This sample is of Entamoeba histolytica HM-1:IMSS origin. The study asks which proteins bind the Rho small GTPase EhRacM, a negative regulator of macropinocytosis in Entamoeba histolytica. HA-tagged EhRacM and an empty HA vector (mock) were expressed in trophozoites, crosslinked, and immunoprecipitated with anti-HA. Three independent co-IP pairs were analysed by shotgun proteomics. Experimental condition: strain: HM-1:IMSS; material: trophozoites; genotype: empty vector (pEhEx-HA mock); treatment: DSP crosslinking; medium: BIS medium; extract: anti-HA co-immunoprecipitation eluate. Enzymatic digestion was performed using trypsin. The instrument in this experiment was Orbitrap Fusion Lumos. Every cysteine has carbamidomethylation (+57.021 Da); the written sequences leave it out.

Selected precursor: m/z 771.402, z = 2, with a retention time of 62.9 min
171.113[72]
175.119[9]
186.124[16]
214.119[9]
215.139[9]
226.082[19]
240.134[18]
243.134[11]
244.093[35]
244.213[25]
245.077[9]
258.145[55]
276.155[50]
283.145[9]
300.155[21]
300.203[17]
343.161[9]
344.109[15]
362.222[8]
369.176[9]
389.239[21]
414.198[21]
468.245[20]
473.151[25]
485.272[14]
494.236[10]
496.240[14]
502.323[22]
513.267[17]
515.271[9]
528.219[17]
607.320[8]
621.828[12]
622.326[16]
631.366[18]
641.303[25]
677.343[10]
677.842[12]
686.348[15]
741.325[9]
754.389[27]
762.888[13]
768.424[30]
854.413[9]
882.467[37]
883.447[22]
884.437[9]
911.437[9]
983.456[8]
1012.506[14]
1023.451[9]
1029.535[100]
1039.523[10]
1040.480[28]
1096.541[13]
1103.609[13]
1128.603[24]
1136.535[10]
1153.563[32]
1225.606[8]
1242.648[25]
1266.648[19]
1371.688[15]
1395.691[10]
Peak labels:
171.113	b2
186.124	internal-NV-28
214.119	internal-NV
215.139	internal-LE-28
226.082	internal-EN-18
243.134	internal-LE
244.093	internal-EN
258.145	y2-18
276.155	y2
300.155	b3
343.161	internal-ENV
389.239	y3
414.198	b4
485.272	a5
494.236	internal-NHEL
496.240	b5-17
502.323	y4
513.267	b5
515.271	y8^2
528.219	internal-FNHE
621.828	y10^2
622.326	y10^2 13C
631.366	y5
677.343	y11-18^2
677.842	y11-17^2
686.348	y11^2
762.888	prec-17^2
768.424	y6
882.467	y7
883.447	a8
911.437	b8
1012.506	y8-17
1023.451	b9-17
1029.535	y8
1040.480	b9
1128.603	y9
1136.535	b10-17
1153.563	b10
1242.648	y10
1266.648	b11
1371.688	y11
1395.691	b12
Rank 1: GLENVFNHELIEK
Confidence in the match: 99%
Next best: none close
PTMs: none
Monoisotopic mass: 1540.7886 Da
Matched intensity: 76%
Cleavages seen: 11 of 12
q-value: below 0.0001
Species: Entamoeba histolytica
Observed mass: 1540.789 Da
Order not fixed by the main ion series: G1-L2